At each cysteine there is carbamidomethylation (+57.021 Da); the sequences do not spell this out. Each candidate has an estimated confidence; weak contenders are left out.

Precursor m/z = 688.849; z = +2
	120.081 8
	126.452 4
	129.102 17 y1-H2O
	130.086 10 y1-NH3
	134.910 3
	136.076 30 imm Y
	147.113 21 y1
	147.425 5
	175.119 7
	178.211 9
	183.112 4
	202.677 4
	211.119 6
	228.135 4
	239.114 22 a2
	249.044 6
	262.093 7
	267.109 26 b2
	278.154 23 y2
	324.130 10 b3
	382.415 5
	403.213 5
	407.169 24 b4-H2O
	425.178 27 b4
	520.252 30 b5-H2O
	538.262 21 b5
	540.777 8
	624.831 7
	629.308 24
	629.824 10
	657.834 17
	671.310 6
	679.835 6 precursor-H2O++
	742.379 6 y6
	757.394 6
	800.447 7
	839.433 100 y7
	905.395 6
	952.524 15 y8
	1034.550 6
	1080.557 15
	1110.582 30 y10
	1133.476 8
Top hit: (fo)-THGTIPLSTYMK 0.90
Formula: C61H97N15O19S
Calculated monoisotopic mass: 1375.6806 Da
Cleavages seen: 7 of 11
Residues whose order the peaks leave open: T1-H2, L7-Y10

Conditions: Species listed for the study: Spodoptera frugiperda and Trichoplusia ni. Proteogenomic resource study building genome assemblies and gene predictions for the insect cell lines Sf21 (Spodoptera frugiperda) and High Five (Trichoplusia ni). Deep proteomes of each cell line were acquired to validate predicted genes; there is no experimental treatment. Cell pellets lysed by sonication in RapiGest, reduced/alkylated, TCA precipitated, LysC/trypsin digested, HLB desalted, offline high-pH RP fractionation into 10 pooled fractions; nanoLC-MS/MS DDA HCD on Orbitrap Fusion Lumos. Experimental condition: strain: High Five; material: cells; extract: tryptic peptides, high pH reversed-phase prefractionated; method: MaxQuant Andromeda peak list, HCD FTMS. Peptides were generated by digestion with trypsin. Fragment peaks have been charge-reduced to 1+ wherever their charge could be determined.